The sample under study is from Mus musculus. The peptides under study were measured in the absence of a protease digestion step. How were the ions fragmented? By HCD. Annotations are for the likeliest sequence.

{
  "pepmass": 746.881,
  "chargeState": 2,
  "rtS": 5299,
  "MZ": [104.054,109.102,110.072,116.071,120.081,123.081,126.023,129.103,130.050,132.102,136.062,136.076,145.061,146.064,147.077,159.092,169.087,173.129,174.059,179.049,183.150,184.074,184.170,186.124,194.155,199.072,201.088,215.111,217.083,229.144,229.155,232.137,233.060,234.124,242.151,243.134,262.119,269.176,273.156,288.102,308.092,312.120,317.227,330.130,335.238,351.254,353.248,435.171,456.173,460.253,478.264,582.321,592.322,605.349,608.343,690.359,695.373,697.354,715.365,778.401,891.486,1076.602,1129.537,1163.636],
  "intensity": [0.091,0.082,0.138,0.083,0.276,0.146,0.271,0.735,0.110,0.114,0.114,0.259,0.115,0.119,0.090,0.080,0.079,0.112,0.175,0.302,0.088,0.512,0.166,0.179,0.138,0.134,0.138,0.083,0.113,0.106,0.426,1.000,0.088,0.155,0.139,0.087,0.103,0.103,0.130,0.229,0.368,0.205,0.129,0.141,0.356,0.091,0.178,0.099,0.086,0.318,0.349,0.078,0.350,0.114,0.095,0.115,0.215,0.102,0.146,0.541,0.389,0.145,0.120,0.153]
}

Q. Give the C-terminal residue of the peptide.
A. That is glycine (G).

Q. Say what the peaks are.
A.
- 592.322: y(6)
- 778.401: y(7)
- 891.486: y(8)
- 1076.602: y(10)
- 1163.636: y(11)
- 582.321: y(11)²⁺
- 690.359: y(13)²⁺
- 201.088: b(2)
- 330.130: b(3)
- 715.365: b(7)
- 312.120: b(3)-H2O
- 456.173: b(5)-H2O
- 697.354: b(7)-H2O
- 273.156: internal-SGK
- 120.081: Imm-F
- 159.092: Imm-W

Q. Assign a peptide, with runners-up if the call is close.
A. [Acetyl]-ASESGKLWGGRFVG (0.99)

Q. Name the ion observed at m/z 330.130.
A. Peak m/z 330.130 -> b(3): the first 3 residues (ASE), charge 1+.

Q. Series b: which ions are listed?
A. b2, b3 and b7.

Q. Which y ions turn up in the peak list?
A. y6, y7, y8, y10, y11 and y13.